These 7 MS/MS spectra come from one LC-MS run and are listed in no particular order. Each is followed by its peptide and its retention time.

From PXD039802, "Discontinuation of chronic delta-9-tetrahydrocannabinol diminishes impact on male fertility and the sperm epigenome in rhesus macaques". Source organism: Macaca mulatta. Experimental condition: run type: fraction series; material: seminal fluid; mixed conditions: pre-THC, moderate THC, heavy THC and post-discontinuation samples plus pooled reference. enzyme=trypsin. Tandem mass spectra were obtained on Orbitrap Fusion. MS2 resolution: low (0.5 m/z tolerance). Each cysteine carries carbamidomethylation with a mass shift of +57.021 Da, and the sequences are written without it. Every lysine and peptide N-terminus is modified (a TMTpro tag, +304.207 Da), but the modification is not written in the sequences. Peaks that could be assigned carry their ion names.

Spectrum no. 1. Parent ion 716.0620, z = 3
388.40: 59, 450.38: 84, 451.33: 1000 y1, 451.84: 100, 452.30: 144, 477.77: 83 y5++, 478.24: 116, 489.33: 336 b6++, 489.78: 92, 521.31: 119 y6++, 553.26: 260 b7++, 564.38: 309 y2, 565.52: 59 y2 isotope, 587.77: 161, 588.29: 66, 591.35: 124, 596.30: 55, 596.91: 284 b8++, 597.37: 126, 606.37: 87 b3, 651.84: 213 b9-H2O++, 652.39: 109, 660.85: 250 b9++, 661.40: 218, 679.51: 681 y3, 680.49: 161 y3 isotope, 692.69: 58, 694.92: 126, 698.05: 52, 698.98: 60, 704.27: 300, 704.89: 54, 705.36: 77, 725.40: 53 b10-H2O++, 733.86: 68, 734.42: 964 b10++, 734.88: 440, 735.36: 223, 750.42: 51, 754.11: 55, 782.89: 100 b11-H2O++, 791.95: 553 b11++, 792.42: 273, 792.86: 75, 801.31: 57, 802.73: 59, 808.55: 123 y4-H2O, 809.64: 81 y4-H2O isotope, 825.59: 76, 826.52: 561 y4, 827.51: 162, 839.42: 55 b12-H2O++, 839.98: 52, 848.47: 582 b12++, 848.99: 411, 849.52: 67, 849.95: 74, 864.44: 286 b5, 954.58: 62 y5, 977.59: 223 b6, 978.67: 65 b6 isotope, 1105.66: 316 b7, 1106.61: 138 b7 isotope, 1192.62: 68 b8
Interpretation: MGLEELQSQFDLK (confidence 0.99)
RT (min): 104.0

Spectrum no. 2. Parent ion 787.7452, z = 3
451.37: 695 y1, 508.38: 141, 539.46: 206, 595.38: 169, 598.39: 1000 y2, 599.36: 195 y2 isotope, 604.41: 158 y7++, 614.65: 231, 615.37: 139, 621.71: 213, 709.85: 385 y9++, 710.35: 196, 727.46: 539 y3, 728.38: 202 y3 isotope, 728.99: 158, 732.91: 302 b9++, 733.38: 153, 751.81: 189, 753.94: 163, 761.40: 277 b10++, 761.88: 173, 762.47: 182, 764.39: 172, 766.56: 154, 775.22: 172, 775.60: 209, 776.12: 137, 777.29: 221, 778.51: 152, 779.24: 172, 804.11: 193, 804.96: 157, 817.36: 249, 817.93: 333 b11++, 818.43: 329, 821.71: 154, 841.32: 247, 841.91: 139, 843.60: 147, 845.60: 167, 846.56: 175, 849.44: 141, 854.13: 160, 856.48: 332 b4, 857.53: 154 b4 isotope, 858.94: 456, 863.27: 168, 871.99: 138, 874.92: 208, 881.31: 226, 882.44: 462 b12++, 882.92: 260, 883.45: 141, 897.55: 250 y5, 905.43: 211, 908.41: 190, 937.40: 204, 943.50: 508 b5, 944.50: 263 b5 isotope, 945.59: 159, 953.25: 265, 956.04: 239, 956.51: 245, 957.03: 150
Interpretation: FQEFSPNYM[Oxidation]GLEFK (confidence 0.99)
RT (min): 99.5

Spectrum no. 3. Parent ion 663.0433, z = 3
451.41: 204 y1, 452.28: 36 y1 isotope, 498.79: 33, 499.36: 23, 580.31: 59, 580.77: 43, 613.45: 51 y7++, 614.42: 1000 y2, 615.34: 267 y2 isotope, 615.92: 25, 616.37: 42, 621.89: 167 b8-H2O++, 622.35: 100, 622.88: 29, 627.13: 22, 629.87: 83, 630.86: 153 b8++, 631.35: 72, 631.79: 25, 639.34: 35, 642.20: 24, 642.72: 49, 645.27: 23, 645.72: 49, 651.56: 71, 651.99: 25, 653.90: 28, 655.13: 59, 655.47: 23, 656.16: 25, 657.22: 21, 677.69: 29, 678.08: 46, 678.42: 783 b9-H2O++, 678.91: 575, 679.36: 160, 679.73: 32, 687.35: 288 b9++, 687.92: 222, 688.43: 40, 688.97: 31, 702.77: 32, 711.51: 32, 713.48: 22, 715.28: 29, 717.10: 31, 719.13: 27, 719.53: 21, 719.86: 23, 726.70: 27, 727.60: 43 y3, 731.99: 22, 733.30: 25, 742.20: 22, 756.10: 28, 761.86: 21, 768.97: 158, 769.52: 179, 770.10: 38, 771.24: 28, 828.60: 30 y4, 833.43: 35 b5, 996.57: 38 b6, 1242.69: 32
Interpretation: EISQAYYTIYK (confidence 0.99)
RT (min): 85.1

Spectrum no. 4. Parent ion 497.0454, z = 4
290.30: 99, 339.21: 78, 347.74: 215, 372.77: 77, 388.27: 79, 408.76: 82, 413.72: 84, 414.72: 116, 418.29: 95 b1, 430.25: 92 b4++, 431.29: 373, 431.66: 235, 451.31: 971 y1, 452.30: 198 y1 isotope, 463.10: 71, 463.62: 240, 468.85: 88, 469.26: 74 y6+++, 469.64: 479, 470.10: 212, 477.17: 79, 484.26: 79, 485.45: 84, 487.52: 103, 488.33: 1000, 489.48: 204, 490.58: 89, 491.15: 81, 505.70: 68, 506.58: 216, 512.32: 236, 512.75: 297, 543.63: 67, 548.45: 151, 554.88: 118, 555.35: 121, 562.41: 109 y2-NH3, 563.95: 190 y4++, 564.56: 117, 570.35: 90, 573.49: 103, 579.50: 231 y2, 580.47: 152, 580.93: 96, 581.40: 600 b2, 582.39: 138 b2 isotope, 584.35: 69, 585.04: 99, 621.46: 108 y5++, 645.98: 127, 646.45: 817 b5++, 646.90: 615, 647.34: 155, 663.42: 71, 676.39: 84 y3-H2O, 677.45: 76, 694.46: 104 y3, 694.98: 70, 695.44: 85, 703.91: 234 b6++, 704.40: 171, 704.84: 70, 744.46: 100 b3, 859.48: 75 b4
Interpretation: LYYDKDQK (confidence 0.99)
RT (min): 59.6

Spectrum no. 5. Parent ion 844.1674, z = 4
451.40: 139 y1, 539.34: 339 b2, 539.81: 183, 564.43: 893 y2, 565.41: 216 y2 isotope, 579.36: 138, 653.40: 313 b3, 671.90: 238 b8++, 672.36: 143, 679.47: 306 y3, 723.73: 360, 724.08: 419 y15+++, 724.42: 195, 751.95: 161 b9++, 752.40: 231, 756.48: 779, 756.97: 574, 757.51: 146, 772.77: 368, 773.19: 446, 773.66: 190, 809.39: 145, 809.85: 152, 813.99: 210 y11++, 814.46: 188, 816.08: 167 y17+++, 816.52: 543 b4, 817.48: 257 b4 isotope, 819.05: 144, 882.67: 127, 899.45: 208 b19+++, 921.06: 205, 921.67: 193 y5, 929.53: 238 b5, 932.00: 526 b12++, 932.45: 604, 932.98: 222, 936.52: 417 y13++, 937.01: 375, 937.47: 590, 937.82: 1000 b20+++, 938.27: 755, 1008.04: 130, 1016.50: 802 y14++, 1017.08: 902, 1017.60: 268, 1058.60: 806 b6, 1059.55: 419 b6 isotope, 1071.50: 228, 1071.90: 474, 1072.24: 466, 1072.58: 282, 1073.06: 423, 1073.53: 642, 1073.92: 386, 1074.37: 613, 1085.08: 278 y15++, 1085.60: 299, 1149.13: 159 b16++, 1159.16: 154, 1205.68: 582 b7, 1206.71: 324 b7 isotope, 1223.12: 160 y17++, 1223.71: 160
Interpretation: SFNYIEFHCNMDGYVDRIEDLK (confidence 0.99)
RT (min): 103.8

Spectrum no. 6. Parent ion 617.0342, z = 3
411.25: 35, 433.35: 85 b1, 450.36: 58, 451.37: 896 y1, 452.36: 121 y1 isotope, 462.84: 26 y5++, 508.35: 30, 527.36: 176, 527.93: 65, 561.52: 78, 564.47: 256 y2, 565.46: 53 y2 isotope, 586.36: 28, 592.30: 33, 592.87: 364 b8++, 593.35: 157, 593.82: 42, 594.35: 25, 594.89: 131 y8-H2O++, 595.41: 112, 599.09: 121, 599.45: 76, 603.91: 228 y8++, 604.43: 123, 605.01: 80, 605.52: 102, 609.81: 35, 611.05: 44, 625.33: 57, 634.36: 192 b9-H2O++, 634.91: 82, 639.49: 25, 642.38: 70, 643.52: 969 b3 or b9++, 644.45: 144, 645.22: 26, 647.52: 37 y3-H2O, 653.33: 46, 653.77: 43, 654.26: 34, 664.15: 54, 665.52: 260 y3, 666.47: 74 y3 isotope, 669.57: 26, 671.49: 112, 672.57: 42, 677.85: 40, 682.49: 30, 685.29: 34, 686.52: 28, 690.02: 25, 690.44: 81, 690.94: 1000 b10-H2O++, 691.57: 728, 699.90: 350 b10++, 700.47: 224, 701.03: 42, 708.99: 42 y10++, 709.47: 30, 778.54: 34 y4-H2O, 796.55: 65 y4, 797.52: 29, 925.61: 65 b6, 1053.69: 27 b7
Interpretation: QPLPGQQMTLK (confidence 0.99)
RT (min): 70.6

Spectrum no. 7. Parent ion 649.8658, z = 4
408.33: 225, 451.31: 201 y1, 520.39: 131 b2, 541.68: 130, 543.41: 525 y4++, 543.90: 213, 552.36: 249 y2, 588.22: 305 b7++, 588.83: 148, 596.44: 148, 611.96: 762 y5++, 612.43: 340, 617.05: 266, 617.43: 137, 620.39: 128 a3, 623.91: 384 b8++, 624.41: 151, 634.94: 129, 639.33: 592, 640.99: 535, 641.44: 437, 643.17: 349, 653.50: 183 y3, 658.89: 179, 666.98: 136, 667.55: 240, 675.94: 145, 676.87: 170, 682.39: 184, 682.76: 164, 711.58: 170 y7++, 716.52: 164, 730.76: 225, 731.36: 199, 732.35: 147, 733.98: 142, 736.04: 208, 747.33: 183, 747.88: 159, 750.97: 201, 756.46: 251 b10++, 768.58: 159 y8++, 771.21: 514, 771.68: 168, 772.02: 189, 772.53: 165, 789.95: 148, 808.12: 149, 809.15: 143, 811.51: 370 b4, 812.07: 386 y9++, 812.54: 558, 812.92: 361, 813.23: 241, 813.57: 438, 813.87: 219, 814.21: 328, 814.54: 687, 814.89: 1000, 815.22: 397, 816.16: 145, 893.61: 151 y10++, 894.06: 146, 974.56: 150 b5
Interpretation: SQQYYSNAQHKTTK (confidence 0.99)
RT (min): 40.6